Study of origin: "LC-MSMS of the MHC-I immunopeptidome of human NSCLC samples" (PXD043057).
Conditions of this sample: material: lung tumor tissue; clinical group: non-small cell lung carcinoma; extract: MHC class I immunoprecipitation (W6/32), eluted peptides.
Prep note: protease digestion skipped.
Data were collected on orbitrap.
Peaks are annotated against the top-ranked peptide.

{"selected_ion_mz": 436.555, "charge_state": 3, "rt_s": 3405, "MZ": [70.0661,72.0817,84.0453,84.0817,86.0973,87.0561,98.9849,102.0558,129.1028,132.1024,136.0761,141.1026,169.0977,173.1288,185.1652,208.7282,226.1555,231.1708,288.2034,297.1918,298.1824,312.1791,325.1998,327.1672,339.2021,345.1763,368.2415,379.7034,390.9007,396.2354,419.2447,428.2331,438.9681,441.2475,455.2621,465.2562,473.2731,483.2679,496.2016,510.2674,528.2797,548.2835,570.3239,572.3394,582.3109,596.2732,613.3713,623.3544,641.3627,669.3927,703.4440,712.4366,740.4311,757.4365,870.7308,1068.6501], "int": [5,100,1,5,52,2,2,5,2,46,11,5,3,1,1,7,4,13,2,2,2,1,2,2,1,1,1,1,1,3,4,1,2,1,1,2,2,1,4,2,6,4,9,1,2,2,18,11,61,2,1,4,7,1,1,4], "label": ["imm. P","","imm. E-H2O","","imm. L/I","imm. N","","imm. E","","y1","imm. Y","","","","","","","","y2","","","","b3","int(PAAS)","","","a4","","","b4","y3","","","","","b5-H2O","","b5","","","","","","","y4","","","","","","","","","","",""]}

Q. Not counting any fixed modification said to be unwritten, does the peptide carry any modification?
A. None to report.

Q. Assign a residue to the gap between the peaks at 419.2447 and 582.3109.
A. Difference 163.0662, in line with tyrosine (Y) (residue mass 163.0633).

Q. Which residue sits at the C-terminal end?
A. L/I = leucine or isoleucine.

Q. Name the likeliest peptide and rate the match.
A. RPAASENYMRL
Confidence: very strong, 99%
Close rivals: none in contention

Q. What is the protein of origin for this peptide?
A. General transcription factor IIF subunit 2 (GTF2F2, P13984), residues 117 to 127.